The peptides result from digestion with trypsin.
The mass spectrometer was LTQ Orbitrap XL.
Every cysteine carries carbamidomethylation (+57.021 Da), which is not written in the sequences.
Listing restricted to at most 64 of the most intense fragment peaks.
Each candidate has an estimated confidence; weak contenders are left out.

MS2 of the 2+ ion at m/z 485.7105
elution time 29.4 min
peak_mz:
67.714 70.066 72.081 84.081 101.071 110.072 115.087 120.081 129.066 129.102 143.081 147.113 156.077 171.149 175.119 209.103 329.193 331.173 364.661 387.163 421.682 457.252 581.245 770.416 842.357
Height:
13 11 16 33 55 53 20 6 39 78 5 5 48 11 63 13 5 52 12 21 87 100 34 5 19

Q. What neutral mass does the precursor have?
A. 969.406 Da; that is (m/z − 1.00728) times 2.

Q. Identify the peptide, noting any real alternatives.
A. GAGGFGHSGSH
Posterior probability: 99%

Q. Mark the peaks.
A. 421.682 [y9++] | 101.071 [a2] | 110.072 [imm H] | 156.077 [y1] | 129.066 [b2] | 581.245 [y6] | 387.163 [y4] | 842.357 [y9] | 364.661 [b9++] | 120.081 [imm F]

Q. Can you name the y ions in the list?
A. y1, y4, y6 and y9.

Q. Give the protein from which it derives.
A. Deoxyuridine 5'-triphosphate nucleotidohydrolase (dut, Q88C95), residues 141 to 151.

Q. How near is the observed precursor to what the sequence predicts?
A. Calculated m/z: 485.7099; error: +1.2 ppm.